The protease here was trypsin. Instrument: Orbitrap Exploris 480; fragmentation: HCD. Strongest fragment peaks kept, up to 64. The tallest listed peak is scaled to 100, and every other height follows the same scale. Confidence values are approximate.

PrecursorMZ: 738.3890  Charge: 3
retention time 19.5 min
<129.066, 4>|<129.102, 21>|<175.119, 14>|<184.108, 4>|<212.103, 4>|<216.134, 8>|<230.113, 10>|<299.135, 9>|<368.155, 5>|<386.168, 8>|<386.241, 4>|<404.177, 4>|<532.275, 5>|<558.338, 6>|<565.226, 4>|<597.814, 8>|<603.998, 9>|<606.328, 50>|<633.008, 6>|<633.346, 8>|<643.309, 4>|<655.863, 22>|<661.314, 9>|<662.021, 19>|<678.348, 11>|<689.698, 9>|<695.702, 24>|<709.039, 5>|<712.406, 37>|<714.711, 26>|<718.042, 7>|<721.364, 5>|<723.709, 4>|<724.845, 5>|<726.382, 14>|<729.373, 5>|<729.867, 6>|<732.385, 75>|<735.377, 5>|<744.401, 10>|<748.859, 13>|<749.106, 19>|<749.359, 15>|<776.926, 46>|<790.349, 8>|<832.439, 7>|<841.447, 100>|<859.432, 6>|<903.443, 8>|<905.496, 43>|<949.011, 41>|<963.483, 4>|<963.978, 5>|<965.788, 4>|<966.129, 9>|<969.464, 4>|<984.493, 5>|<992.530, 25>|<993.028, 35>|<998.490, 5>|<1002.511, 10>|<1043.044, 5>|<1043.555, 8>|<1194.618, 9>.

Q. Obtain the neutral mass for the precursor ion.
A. In daltons, 2212.145, from (m/z − 1.00728) × 3.

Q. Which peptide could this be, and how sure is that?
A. AGTSSKEELVPVRDGEQAALR (99%)

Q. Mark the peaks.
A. 175.119: y1, 558.338: y5, 744.401: y7, 859.432: y8, 606.328: y11^2, 655.863: y12^2, 712.406: y13^2, 776.926: y14^2, 841.447: y15^2, 905.496: y16^2, 949.011: y17^2, 992.530: y18^2, 662.021: y18^3, 1043.044: y19^2, 695.702: y19^3, 714.711: y20^3, 129.066: b2, 230.113: b3, 404.177: b5, 532.275: b6, 661.314: b7, 903.443: b9, 1002.511: b10, 735.377: b14^2, 963.483: b19^2, 726.382: y7-H2O, 1194.618: y11-NH3, 597.814: y11-NH3^2, 832.439: y15-H2O^2, 212.103: b3-H2O, 299.135: b4-H2O, 386.168: b5-H2O, 643.309: b7-H2O, 984.493: b10-H2O, 732.385: precursor-H2O^3, 216.134: int(SK), 963.978: b19^2 iso1, 993.028: y18^2 iso1, 1043.555: y19^2 iso1